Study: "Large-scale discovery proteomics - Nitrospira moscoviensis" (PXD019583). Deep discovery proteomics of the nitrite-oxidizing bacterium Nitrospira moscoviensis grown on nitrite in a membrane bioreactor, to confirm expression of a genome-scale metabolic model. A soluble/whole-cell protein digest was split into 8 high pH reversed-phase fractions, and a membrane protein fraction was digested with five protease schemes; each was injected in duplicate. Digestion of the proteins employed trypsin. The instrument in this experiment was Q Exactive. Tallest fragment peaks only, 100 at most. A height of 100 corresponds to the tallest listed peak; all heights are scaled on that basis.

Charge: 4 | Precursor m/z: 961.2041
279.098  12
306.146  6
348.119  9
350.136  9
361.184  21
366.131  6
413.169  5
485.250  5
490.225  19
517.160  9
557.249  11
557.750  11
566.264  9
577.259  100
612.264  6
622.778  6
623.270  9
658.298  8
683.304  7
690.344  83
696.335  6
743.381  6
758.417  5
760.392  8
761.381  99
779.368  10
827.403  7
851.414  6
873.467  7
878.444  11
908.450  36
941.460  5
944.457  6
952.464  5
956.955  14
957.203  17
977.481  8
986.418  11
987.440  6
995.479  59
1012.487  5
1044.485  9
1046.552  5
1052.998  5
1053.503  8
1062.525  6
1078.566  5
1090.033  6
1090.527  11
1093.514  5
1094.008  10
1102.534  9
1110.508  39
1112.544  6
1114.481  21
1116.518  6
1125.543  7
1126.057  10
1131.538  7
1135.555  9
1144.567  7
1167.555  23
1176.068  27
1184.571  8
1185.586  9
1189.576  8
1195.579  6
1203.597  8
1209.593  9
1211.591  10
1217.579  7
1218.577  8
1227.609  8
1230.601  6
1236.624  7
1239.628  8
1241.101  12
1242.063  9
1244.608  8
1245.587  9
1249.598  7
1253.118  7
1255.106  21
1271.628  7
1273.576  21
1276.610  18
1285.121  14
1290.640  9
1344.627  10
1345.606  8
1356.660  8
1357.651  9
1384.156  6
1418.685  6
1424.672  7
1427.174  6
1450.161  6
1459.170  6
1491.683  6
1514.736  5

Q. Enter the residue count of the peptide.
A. 34 amino acid residues.

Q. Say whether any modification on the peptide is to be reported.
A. Yes (oxidation on M2).

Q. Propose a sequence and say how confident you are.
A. QM(+15.99)EEIRAEQMASATAGLRDVFFAYDSFAISEEGR, 98%

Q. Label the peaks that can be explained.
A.
| m/z | ion |
|---|---|
| 577.259 | y5 |
| 761.381 | y7 |
| 690.344 | y6 |
| 995.479 | y9 |
| 1110.508 | y10 |
| 908.450 | y8 |
| 1176.068 | b21^2+ |
| 1167.555 | b21-NH3^2+ |
| 1273.576 | y11 |
| 1114.481 | b9-NH3 |
| 1255.106 | y23^2+ |
| 361.184 | y3 |
| 490.225 | y4 |
| 1276.610 | b23-NH3^2+ |
| 957.203 | precursor-NH3^4+ isotope |
| 956.955 | precursor-NH3^4+ |
| 1285.121 | b23^2+ |
| 279.098 | internal YD |
| 1241.101 | b22-NH3^2+ |
| 986.418 | b8-NH3 |
| 557.750 | b9-NH3^2+ |
| 1090.527 | y19^2+ isotope |
| 557.249 | b9-H2O^2+ |
| 1211.591 | y22^2+ |
| 1344.627 | y12 |
| 1094.008 | b20-NH3^2+ |
| 350.136 | internal AYD |
| 1102.534 | b20^2+ |
| 1290.640 | y24^2+ |
| 348.119 | internal YDS-H2O |
| 566.264 | b9^2+ |
| 1044.485 | b19-NH3^2+ |
| 1357.651 | b24-H2O^2+ |
| 623.270 | b10-NH3^2+ |
| 517.160 | b4-NH3 |
| 1189.576 | y32^3+ |
| 977.481 | y9-H2O |
| 658.298 | b11-H2O^2+ |
| 1053.503 | b19^2+ isotope |
| 1249.598 | b22^2+ |
| 1125.543 | y20^2+ |
| 306.146 | internal SFA |
| 366.131 | internal YDS |
| 1090.033 | y19^2+ |
| 743.381 | y7-H2O |
| 1459.170 | b26-NH3^2+ |
| 622.778 | b10-H2O^2+ |
| 1491.683 | b13 |
| 485.250 | internal RAEQ |
| 1093.514 | b20-H2O^2+ |
| 1052.998 | b19^2+ |

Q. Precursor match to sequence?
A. The computed m/z is 961.2004; the error is therefore +3.9 ppm.

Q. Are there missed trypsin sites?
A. Yes, 2; the enzyme did not cut after R6 and R18.

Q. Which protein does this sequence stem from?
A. Peptidoglycan-associated protein (pal, A0A0K2GHI3), residues 121 to 154.

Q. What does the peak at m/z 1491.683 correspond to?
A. Peak m/z 1491.683 -> b13: the first 13 residues (QMEEIRAEQMASA), charge 1+.